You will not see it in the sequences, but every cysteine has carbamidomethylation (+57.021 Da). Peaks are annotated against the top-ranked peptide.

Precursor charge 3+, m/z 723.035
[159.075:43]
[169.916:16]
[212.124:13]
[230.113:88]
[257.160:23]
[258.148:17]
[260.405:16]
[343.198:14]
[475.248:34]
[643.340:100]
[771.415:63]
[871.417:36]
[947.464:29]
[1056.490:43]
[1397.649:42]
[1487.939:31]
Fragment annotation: 159.075 -> b2+ | 230.113 -> b3+ | 257.160 -> y2-H2O+ | 258.148 -> y2-NH3+ | 343.198 -> b4+ | 475.248 -> y4+ | 643.340 -> y6+ | 771.415 -> b7+ | 871.417 -> y8+ | 1056.490 -> y10+
Proposed sequence: TGALKYHPDKNANNPAAEQK
Posterior probability: 0.90
Mods: none | Elemental formula: C93H147N29O31 | Matched intensity: 76% | From protein: Mitochondrial protein import protein MAS5 (SMACR_00364, A0A8S8ZR98) | Protein positions: 28-47 | Species: Sordaria macrospora | Residues whose order the peaks leave open: T1-G2, K5-H7, P8-K10, N11-A12, P15-A16, A17-K20

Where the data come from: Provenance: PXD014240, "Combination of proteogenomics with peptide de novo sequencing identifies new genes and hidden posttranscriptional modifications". The analysed material came from Sordaria macrospora. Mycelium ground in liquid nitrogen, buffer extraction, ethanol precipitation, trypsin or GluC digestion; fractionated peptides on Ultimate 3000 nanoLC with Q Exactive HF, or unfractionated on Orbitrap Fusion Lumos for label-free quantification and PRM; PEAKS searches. The sample: strain: R19027 (wild type); genotype: wild type; genome: PRJNA391581; material: mycelium; time: 7 days; medium: BMM liquid medium; method: trypsin digestion, pH 8. Digestion: trypsin.